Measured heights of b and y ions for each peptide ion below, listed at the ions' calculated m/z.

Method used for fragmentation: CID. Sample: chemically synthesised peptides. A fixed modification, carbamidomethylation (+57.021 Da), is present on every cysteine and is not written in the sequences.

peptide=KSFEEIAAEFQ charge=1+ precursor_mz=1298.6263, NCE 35
363.203 1 b3
423.187 1 y3
492.245 2 b4
494.225 1 y4
565.262 1 y5
621.288 5 b5
678.346 2 y6
734.372 18 b6
805.409 20 b7
807.388 1 y7
876.446 30 b8
936.431 1 y8
1005.489 76 b9
1083.499 1 y9
1152.557 100 b10
1170.531 3 y10

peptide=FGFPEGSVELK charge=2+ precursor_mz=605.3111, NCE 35
205.097 4 b2
260.197 3 y2
288.174 1 y5^2+
352.166 20 b3
389.239 1 y3
429.732 39 y8^2+
449.218 1 b4
488.308 1 y4
503.266 36 y9^2+
531.777 1 y10^2+
575.340 1 y5
578.261 3 b5
632.361 6 y6
635.282 1 b6
722.314 1 b7
761.404 4 y7
821.383 1 b8
858.457 100 y8
950.425 3 b9
1005.525 3 y9
1062.547 2 y10
1063.510 3 b10

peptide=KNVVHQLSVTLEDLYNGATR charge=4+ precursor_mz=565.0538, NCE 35
174.106 1 y3^2+
175.119 2 y1
193.452 1 b5^3+
221.145 1 b4^2+
236.138 1 b6^3+
243.145 1 b2
259.638 2 y5^2+
276.167 3 y2
289.674 1 b5^2+
341.169 7 y6^2+
342.214 1 b3
347.204 4 y3
369.549 1 b10^3+
397.711 3 y7^2+
404.225 20 y4
407.243 1 b11^3+
410.245 2 b7^2+
441.282 1 b4
450.258 6 b12^3+
453.761 1 b8^2+
455.225 3 y8^2+
503.296 5 b9^2+
518.268 35 y5
553.819 8 b10^2+
576.288 1 y10^2+
578.341 1 b5
580.649 26 b15^3+
606.311 1 y16^3+
610.362 17 b11^2+
618.663 8 b16^3+
637.671 11 b17^3+
639.334 2 y17^3+
661.350 7 b18^3+
672.357 1 y18^3+
674.883 9 b12^2+
681.331 31 y6
695.032 4 b19^3+
706.399 2 b6
710.371 3 y19^3+
719.862 1 y13^2+
732.396 100 b13^2+
776.404 1 y14^2+
788.938 91 b14^2+
794.416 2 y7
819.484 1 b7
840.434 1 y15^2+
870.470 12 b15^2+
906.516 1 b8
908.963 1 y16^2+
909.442 2 y8
927.491 1 b16^2+
956.002 1 b17^2+
958.497 1 y17^2+
991.521 1 b18^2+
1005.584 1 b9
1038.485 1 y9
1065.053 1 y19^2+
1106.632 1 b10
1151.569 1 y10
1252.617 1 y11
1351.685 1 y12

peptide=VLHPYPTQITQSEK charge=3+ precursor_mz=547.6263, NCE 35
182.097 1 y3^2+
213.160 2 b2
224.139 1 b4^2+
246.127 1 y4^2+
276.155 2 y2
296.650 8 y5^2+
305.671 1 b5^2+
350.219 15 b3
353.193 18 y6^2+
354.197 8 b6^2+
363.187 8 y3
404.721 31 b7^2+
447.271 2 b4
468.751 64 b8^2+
491.246 18 y4
525.293 66 b9^2+
575.816 15 b10^2+
592.294 82 y5
597.804 1 y10^2+
610.335 13 b5
639.846 4 b11^2+
646.330 7 y11^2+
683.362 5 b12^2+
705.378 100 y6
707.388 7 b6
714.859 2 y12^2+
747.883 7 b13^2+
771.402 1 y13^2+
808.435 11 b7
833.436 15 y7
934.484 1 y8
936.494 26 b8
1031.537 1 y9
1049.578 3 b9
1150.625 1 b10
1194.600 1 y10
1278.684 1 b11
1365.716 1 b12

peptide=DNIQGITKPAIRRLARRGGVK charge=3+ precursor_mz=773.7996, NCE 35
230.077 2 b2
246.181 1 y2
303.203 1 y3
336.717 1 y6^2+
343.161 3 b3
360.224 2 y4
372.235 1 y7^2+
471.220 2 b4
484.264 1 b9^2+
506.828 3 y9^2+
516.325 2 y5
519.783 1 b10^2+
528.241 2 b5
576.325 1 b11^2+
584.879 1 y10^2+
641.325 3 b6
641.421 3 y11^2+
654.375 10 b12^2+
672.426 5 y6
725.466 100 y13^2+
732.426 13 b13^2+
742.373 13 b7
743.464 8 y7
789.513 4 y14^2+
824.486 2 b15^2+
840.037 18 y15^2+
856.548 2 y8
870.468 1 b8
896.579 3 y16^2+
902.537 4 b16^2+
925.090 36 y17^2+
967.521 2 b9
980.587 10 b17^2+
989.119 23 y18^2+
1012.649 1 y9
1037.609 5 b19^2+
1038.558 5 b10
1045.661 3 y19^2+
1102.682 1 y20^2+
1151.642 1 b11
1168.750 1 y10
1281.834 1 y11
1307.743 1 b12
1647.965 1 b15

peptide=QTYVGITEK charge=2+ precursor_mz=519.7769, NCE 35
147.113 1 y1
230.114 4 b2
274.158 1 y5^2+
276.155 2 y2
323.692 1 y6^2+
377.203 42 y3
393.177 1 b3
405.224 7 y7^2+
455.748 4 y8^2+
490.287 6 y4
492.245 8 b4
547.309 100 y5
549.267 1 b5
646.377 18 y6
662.351 1 b6
763.398 1 b7
809.440 12 y7
892.441 2 b8
910.488 3 y8

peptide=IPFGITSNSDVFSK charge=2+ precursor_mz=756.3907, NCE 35
211.144 1 b2
234.145 3 y2
358.213 3 b3
381.213 9 y3
398.695 1 y7^2+
415.234 15 b4
442.211 1 y8^2+
480.282 14 y4
492.735 1 y9^2+
528.318 10 b5
549.277 1 y10^2+
577.788 1 y11^2+
595.309 2 y5
629.366 4 b6
651.322 7 y12^2+
682.341 7 y6
699.849 100 y13^2+
716.398 1 b7
796.384 9 y7
830.441 2 b8
883.416 25 y8
917.473 1 b9
984.463 70 y9
1032.500 16 b10
1097.547 9 y10
1131.568 8 b11
1154.569 30 y11
1278.636 4 b12
1301.637 22 y12
1365.668 1 b13
1398.690 2 y13

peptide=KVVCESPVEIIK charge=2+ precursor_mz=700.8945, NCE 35
228.171 4 b2
260.197 14 y2
327.239 10 b3
349.726 1 y6^2+
373.281 10 y3
393.242 1 y7^2+
400.702 2 b7^2+
450.236 1 b8^2+
457.763 1 y8^2+
487.270 6 b4
502.324 9 y4
514.758 13 b9^2+
537.779 13 y9^2+
571.300 14 b10^2+
587.313 5 y10^2+
601.392 1 y5
616.312 16 b5
627.842 2 b11^2+
636.847 4 y11^2+
703.344 1 b6
785.477 45 y7
800.397 1 b7
899.466 11 b8
914.519 39 y8
1028.508 48 b9
1074.550 73 y9
1141.592 56 b10
1173.618 100 y10
1254.676 35 b11
1272.687 46 y11

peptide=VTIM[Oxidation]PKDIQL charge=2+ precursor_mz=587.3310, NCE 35
201.123 2 b2
260.160 4 y2
308.687 1 y5^2+
314.207 1 b3
343.699 2 b6^2+
357.213 2 y6^2+
373.245 1 y3
401.212 3 b7^2+
430.731 3 y7^2+
457.754 3 b8^2+
461.243 31 b4
487.273 21 y8^2+
488.271 2 y4
521.784 100 b9^2+
537.797 3 y9^2+
558.296 5 b5
616.366 1 y5
686.391 1 b6
713.419 28 y6
801.417 4 b7
860.455 10 y7
914.502 17 b8
973.539 3 y8
1042.560 11 b9
1074.586 1 y9

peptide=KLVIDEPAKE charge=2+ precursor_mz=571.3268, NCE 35
242.186 7 b2
276.155 11 y2
285.186 4 b5^2+
287.148 4 y5^2+
341.255 11 b3
347.193 4 y3
398.234 10 b7^2+
444.245 17 y4
454.339 16 b4
497.800 100 b9^2+
507.279 38 y9^2+
688.315 9 y6
698.408 8 b6
795.461 2 b7
801.399 17 y7
866.498 22 b8
900.467 22 y8
994.593 48 b9
1013.551 12 y9